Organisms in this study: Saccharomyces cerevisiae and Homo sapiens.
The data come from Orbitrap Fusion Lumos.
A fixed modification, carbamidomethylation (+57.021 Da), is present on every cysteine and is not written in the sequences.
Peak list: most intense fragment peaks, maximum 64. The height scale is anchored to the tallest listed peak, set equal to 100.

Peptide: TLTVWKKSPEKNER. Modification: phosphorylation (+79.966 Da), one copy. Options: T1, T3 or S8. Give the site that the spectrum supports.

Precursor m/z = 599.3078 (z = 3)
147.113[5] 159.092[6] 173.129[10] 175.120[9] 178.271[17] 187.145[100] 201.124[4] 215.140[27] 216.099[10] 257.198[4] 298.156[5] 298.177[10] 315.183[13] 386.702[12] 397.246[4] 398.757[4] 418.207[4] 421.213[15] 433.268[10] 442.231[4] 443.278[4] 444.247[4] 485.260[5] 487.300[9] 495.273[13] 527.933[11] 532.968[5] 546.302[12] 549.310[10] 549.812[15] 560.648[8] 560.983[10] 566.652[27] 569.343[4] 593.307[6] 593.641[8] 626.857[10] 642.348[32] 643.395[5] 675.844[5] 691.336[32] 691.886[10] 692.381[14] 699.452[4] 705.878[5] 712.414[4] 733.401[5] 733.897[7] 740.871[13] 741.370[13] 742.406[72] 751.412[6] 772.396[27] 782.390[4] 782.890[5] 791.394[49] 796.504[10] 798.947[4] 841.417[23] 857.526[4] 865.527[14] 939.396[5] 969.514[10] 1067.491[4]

The modification is placed on S8, which gives TLTVWKKS(ph)PEKNER. Putting the modification on S8 matches y10++ at 691.336, y11++ at 740.871 and y7 at 939.396; putting it on T3 does not. b2 at 215.140, y10++ at 691.336 and y11++ at 740.871 can be explained by S8 but not by T1.

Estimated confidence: 0.99
Peaks accounted for: [(159.09, "imm W"), (173.13, "TV-CO internal"), (175.12, "y1"), (187.15, "a2"), (201.12, "TV internal"), (215.14, "b2"), (257.20, "KK internal"), (298.18, "b3-H2O"), (315.18, "WK internal"), (386.70, "y6++"), (397.25, "b4-H2O"), (418.21, "y3"), (421.21, "y7-H3PO4++"), (443.28, "WKK internal"), (485.26, "y8-H3PO4++"), (527.93, "y12+++"), (546.30, "y4"), (549.31, "y9-H3PO4++"), (566.65, "p-H3PO4+++"), (593.31, "p-H2O+++"), (593.64, "p-NH3+++"), (642.35, "y10-H3PO4++"), (691.34, "y10++"), (691.89, "y11-H3PO4++"), (692.38, "y11-H3PO4++ isotope"), (740.87, "y11++"), (741.37, "y11++ isotope"), (742.41, "y12-H3PO4++"), (772.40, "y6"), (782.39, "y12-H2O++"), (782.89, "y12-H2O++ isotope"), (791.39, "y12++"), (798.95, "y13-H3PO4++"), (841.42, "y7-H3PO4"), (857.53, "b7"), (939.40, "y7"), (969.51, "y8-H3PO4"), (1067.49, "y8")]